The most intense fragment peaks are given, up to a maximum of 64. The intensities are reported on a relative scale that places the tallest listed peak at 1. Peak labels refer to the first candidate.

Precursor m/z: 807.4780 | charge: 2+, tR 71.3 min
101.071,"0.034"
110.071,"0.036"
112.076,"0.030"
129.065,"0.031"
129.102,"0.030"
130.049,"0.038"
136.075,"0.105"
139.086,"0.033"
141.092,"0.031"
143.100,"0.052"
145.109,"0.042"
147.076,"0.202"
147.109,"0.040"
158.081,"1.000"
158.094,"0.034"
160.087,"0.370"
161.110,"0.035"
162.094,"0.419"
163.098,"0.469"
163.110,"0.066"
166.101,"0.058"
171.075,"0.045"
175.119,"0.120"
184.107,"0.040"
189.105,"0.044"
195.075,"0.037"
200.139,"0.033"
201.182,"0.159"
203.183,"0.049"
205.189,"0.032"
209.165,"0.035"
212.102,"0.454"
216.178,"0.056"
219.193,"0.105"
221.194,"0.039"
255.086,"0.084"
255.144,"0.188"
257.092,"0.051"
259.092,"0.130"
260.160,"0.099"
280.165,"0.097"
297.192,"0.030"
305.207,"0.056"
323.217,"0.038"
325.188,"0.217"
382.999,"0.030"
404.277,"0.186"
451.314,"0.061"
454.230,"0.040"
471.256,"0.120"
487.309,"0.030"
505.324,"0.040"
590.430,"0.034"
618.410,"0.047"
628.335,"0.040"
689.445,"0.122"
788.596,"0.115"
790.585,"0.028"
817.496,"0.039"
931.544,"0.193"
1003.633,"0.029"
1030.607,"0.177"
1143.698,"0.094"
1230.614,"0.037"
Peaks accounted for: 147.076 is y1 | 260.160 is y2 | 471.256 is y4 | 404.277 is b1 | 505.324 is b2 | 618.410 is b3 | 689.445 is b4 | 817.496 is b5 | 931.544 is b7 | 1030.607 is b8 | 1143.698 is b9 | 129.065 is y1-18 | 130.049 is y1-17 | 454.230 is y4-17 | 487.309 is b2-18 | 101.071 is immonium Q
Putative IDs:
  (itraq8)-VTIAQGGVLPNIQ: 0.99
Mods: an iTRAQ 8-plex tag on the N-terminus
Formula: C65[13C]7H124N19[15N]O21
Theoretical neutral mass: 1612.9455 Da
Error: -2.5 ppm
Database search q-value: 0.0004
Precursor neutral mass: 1612.941 Da
Termini: one end was not made by the enzyme

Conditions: Sample from Homo sapiens. Tissue ground in liquid nitrogen, extracted in SDS/DTT/Tris buffer at 95 °C with sonication, tryptic digestion, iTRAQ labelling, LC-MS/MS on a Q Exactive. The sample: material: uterosacral ligament connective tissue. The digesting enzyme was trypsin. Instrument: Q Exactive.